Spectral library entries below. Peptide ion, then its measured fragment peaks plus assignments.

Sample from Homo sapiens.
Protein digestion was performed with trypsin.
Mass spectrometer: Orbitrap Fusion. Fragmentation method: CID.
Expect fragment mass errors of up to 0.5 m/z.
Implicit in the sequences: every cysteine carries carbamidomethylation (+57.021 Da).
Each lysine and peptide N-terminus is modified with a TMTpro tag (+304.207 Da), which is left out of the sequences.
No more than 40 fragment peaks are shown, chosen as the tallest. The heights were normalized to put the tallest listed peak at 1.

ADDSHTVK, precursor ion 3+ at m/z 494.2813
338.23 (0.09) [b4-H2O++]
401.69 (0.04)
406.91 (0.05)
415.81 (0.15) [b5++]
429.49 (0.22)
432.30 (0.11)
437.42 (0.05)
438.40 (0.26) [y5++]
444.09 (0.07)
450.23 (0.07)
451.32 (0.21) [y1]
452.37 (0.07) [y1 M+1]
457.38 (0.10) [b6-H2O++]
458.30 (0.08)
461.53 (0.05)
462.49 (0.05)
466.44 (0.25) [b6++]
468.29 (0.09)
472.46 (0.05)
473.47 (0.05)
476.24 (0.15)
478.07 (0.09)
479.07 (0.05)
479.89 (0.06)
480.95 (0.53)
482.46 (0.13)
483.75 (0.06)
485.10 (0.21)
485.81 (0.11)
488.37 (1.00) [precursor-H2O+++]
506.92 (0.08)
550.42 (0.14) [y2]
606.34 (0.24) [b3]
607.31 (0.08) [b3 M+1]
651.47 (0.13) [y3]
652.45 (0.05) [y3 M+1]
661.07 (0.05)
662.11 (0.07)
662.89 (0.05)
663.50 (0.06)
Assignment confidence: high

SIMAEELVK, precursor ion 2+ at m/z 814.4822
392.25 (0.24) [b1]
451.35 (1.00) [y1]
503.37 (0.12)
505.36 (0.22) [b2]
550.42 (0.43) [y2]
636.41 (0.31) [b3]
663.54 (0.45) [y3]
699.59 (0.21)
707.43 (0.35) [b4]
774.58 (0.11) [y4-H2O]
787.97 (0.09)
792.68 (0.34) [y4]
793.64 (0.15) [y4 M+1]
796.83 (0.12)
802.75 (0.10)
805.56 (0.47) [precursor-H2O++]
836.57 (0.28) [b5]
921.65 (0.23) [y5]
922.64 (0.11) [y5 M+1]
965.55 (0.50) [b6]
966.52 (0.13) [b6 M+1]
992.67 (0.35) [y6]
1078.67 (0.74) [b7]
1079.68 (0.20) [b7 M+1]
1123.73 (0.45) [y7]
1124.75 (0.13) [y7 M+1]
1177.77 (0.87) [b8]
1178.75 (0.34) [b8 M+1]
1236.79 (0.25) [y8]
1237.82 (0.09) [y8 M+1]
1323.90 (0.12)
1398.87 (0.20)
1399.81 (0.09)
1468.90 (0.54)
1469.95 (0.33)
1471.02 (0.19)
1471.94 (0.77)
1472.90 (0.55)
1473.90 (0.71)
1474.96 (0.24)
Assignment confidence: very high

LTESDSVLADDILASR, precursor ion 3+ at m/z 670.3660
262.08 (0.15) [y2]
288.15 (0.16)
333.22 (0.35) [y3]
336.26 (0.13)
446.28 (0.20) [y4]
509.82 (0.49)
518.97 (0.47) [b7++]
548.36 (0.14)
575.51 (0.55) [b8++]
609.71 (0.15)
610.88 (0.46) [b9++]
620.78 (0.18)
625.37 (0.17)
637.47 (0.18)
652.52 (0.44)
655.55 (0.12)
657.52 (0.13)
658.80 (0.38)
661.28 (0.14)
662.03 (0.26)
725.52 (0.18)
736.02 (0.22)
737.92 (0.16)
773.48 (0.15) [b12-H2O++]
782.56 (0.75) [b12++]
783.29 (0.20)
789.39 (0.16) [y7]
839.11 (1.00) [b13++]
839.88 (0.18)
843.52 (0.12)
860.54 (0.31) [y8]
861.42 (0.31)
874.51 (0.62) [b14++]
875.29 (0.40)
882.07 (0.20)
918.23 (0.27) [b15++]
919.57 (0.13) [b6-H2O]
973.54 (0.24) [y9]
974.65 (0.19) [y9 M+1]
1036.75 (0.16)
Assignment confidence: very high